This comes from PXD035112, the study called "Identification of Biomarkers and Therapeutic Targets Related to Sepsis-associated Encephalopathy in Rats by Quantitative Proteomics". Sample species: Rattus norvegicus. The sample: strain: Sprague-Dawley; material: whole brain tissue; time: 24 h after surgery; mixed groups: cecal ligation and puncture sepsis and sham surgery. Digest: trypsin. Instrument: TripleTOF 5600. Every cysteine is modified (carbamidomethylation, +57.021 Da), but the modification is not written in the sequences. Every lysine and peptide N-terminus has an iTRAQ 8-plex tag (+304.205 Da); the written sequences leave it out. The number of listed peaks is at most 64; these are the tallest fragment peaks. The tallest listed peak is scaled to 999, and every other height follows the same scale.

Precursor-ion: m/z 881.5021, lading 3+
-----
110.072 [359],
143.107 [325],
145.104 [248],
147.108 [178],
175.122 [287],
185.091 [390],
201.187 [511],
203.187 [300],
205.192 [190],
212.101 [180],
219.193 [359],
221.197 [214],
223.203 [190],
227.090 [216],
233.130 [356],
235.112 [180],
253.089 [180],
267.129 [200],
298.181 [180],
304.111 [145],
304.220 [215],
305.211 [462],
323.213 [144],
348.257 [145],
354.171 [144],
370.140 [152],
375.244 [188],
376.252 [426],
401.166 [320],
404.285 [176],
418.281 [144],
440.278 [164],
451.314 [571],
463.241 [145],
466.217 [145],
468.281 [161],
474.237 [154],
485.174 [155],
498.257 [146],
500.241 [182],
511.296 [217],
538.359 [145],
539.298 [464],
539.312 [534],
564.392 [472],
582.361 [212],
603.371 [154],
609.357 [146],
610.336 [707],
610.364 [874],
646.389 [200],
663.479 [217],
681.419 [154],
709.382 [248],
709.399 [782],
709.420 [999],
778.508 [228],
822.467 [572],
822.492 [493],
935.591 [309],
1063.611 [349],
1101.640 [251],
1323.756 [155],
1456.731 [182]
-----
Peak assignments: 451.314 -> y1, 564.392 -> y2, 663.479 -> y3, 778.508 -> y4, 440.278 -> y5++, 1063.611 -> y7, 376.252 -> b1, 539.312 -> b2, 709.420 -> b4, 822.492 -> b5, 935.591 -> b6, 1323.756 -> b10, 348.257 -> a1, 582.361 -> a3, 401.166 -> internal PSTD, 305.211 -> intact tag
Possible sequences:
1. AYAVLLTTGEAGQPSTDVLK: confident, 99%
Modifications: only the fixed ones; Precursor error: +2.1 ppm; Explained intensity: 33%; Bond coverage: 12 of 19; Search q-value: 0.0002; Neutral mass: 2641.484 Da